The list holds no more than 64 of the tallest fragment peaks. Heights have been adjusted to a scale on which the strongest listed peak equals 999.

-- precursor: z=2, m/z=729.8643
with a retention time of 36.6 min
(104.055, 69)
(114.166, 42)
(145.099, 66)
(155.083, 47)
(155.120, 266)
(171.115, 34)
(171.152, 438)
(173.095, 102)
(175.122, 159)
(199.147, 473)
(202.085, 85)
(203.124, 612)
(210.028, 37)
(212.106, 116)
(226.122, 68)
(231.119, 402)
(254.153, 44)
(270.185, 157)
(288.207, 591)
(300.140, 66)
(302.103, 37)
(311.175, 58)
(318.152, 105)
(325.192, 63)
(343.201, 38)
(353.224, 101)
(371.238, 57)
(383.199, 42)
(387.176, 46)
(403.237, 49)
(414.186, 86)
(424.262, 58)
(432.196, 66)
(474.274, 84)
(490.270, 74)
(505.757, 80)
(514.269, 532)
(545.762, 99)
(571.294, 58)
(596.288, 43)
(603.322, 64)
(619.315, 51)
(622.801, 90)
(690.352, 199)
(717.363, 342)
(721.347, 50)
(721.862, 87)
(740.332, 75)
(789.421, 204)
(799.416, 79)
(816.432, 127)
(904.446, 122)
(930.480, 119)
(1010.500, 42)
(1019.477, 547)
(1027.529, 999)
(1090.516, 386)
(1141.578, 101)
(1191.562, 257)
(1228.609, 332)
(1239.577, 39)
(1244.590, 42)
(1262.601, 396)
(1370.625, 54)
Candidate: VMSNPNVNEADIR
Probability: 99%
Calculated mass: 1457.6933 Da
Precursor mass error: +14.2 ppm
Organism: Leuconostoc gasicomitatum
Neutral mass: 1457.714 Da
Residues the ladder does not order: V1-M2
Fragment matches:
- immonium M, 104.055
- y1+, 175.122
- internal SN, 202.085
- a2+, 203.124
- internal NP, 212.106
- b2+, 231.119
- y2+, 288.207
- b3-H2O+, 300.140
- internal PNV, 311.175
- b3+, 318.152
- y3+, 403.237
- b4-H2O+, 414.186
- b4+, 432.196
- y4+, 474.274
- y9-NH3++, 505.757
- y9++, 514.269
- y10++, 571.294
- y5+, 603.322
- y6+, 717.363
- p-NH3++, 721.347
- y7+, 816.432
- y8+, 930.480
- y9-NH3+, 1010.500
- y9+, 1027.529
- y10+, 1141.578
- y11+, 1228.609

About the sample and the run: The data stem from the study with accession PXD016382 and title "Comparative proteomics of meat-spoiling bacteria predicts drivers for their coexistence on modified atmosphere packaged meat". Sample details: material: bacterial cells; medium: meat simulation medium; time: exponential growth phase. The digesting enzyme was trypsin. Acquired on Q Exactive HF-X with HCD.